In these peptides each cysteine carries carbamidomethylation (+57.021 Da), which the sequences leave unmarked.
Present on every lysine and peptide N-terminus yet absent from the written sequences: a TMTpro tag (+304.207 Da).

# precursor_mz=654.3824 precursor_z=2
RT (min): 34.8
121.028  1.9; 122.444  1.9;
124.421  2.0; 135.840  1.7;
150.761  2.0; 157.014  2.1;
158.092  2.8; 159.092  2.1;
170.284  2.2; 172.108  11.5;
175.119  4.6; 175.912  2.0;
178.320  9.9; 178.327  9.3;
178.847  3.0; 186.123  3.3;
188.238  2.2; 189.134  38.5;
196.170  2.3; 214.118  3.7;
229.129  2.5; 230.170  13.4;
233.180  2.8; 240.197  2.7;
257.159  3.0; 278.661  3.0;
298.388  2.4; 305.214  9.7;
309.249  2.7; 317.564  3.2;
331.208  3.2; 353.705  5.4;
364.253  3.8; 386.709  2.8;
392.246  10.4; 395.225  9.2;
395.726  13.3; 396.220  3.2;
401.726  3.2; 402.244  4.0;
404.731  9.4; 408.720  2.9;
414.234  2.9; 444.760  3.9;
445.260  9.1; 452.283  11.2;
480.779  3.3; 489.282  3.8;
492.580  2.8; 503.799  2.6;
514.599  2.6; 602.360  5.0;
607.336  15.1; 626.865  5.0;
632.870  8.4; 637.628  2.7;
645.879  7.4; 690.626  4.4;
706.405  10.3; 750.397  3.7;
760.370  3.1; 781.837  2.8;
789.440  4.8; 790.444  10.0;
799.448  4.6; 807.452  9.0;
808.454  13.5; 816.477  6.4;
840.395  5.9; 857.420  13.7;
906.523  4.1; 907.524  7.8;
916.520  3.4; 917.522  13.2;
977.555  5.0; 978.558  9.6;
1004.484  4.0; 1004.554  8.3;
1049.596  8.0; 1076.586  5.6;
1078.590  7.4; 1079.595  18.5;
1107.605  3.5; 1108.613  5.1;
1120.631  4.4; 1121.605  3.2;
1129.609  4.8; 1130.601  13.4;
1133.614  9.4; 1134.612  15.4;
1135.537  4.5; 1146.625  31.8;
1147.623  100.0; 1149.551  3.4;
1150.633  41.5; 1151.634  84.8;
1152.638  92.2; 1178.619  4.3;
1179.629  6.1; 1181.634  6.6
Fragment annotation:
- y1, 189.134
- b3, 607.336
- y1-NH3, 172.108
- b1, 392.246
- b4, 706.405
- tag ion, 305.214
- b5, 807.452
- y6, 602.360
- b7, 977.555
- b5-H2O, 789.440
- b6, 906.523
- y4, 402.244
- a1, 364.253
- y9, 916.520
- y3, 331.208
Candidate: STNVTVAAAR(+14.02)
Posterior probability: 0.40

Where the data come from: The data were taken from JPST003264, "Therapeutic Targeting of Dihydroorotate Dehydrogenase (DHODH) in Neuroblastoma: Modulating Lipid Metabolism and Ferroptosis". Species of origin: Homo sapiens. Conditions of this sample: strain: SK-N-BE(2)C; material: cells; medium: DMEM with 10% fetal bovine serum; mixed conditions: Regorafenib vs DMSO vehicle, DHODH shRNA knockdown vs LacZ control; fraction: fraction 7. Peptides were generated by digestion with trypsin. Instrument = Orbitrap Fusion Lumos; fragmentation = HCD.